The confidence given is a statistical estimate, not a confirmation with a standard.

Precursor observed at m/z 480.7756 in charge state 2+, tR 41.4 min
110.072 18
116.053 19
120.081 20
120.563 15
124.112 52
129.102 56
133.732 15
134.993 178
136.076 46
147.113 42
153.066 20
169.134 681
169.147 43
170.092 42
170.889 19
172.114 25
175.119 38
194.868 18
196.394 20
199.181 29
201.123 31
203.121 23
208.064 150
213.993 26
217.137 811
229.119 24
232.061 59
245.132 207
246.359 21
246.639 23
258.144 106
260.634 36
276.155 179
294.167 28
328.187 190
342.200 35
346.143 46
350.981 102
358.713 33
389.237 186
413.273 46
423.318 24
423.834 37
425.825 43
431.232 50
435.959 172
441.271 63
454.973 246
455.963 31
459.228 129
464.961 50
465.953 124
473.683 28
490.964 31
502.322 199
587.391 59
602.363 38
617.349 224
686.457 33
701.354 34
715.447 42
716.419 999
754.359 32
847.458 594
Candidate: IMVDIIEK
Match confidence: 99%
Modifications: none
Molecular formula: C43H77N9O13S
Theoretical neutral mass: 959.5362 Da
Backbone bonds with an ion: 7 of 7
From protein: Transmembrane protein 236 (TMEM236, Q5W0B7)
Protein positions: 139-146
Organism: Homo sapiens
Order not fixed by the main ion series: none
Matched peaks: y6+ = 716.419; a2+ = 217.137; y7+ = 847.458; y5+ = 617.349; b2+ = 245.132; y4+ = 502.322; internal VDI = 328.187; y3+ = 389.237; y2+ = 276.155; b4+ = 459.228; y2-H2O+ = 258.144; internal VDII = 441.271; y1-H2O+ = 129.102; a4+ = 431.232; internal MVD = 346.143; y1+ = 147.113; internal DII = 342.200; y6++ = 358.713; internal DI-CO = 201.123; internal DI = 229.119

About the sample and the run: Taxonomy: Homo sapiens. The experiment used HCD for fragmentation.